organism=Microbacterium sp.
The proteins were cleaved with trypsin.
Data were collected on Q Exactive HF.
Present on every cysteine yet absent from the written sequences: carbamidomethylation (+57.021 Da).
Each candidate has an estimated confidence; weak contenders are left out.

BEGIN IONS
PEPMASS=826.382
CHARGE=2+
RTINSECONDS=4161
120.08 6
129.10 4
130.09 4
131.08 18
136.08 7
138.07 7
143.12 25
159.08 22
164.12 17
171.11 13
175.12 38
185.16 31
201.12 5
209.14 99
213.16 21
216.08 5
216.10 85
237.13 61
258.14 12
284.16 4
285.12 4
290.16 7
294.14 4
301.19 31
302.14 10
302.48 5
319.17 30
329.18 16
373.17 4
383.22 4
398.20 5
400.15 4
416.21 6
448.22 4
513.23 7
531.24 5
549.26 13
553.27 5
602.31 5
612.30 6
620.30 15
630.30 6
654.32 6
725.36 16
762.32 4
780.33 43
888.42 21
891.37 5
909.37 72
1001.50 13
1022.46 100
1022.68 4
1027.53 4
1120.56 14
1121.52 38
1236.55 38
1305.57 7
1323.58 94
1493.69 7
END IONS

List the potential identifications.
SAGLSDVLECATEGSR
Chance of being right: 99%
Close rivals: n/a

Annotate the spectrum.
131.08 [a2], 143.12 [int GL-CO], 159.08 [b2], 171.11 [int GL], 175.12 [y1], 185.16 [int VL-CO], 201.12 [int LS], 213.16 [int VL], 216.10 [b3], 258.14 [int GLS], 301.19 [a4], 302.14 [int SDV], 319.17 [y3], 329.18 [b4], 373.17 [int GLSD], 398.20 [b5-H2O], 416.21 [b5], 448.22 [y4], 513.23 [b6-H2O], 531.24 [b6], 549.26 [y5], 602.31 [a7], 612.30 [b7-H2O], 620.30 [y6], 630.30 [b7], 762.32 [y7-H2O], 780.33 [y7], 891.37 [y8-H2O], 909.37 [y8], 1022.46 [y9], 1121.52 [y10], 1236.55 [y11], 1305.57 [y12-H2O], 1323.58 [y12], 1493.69 [y14]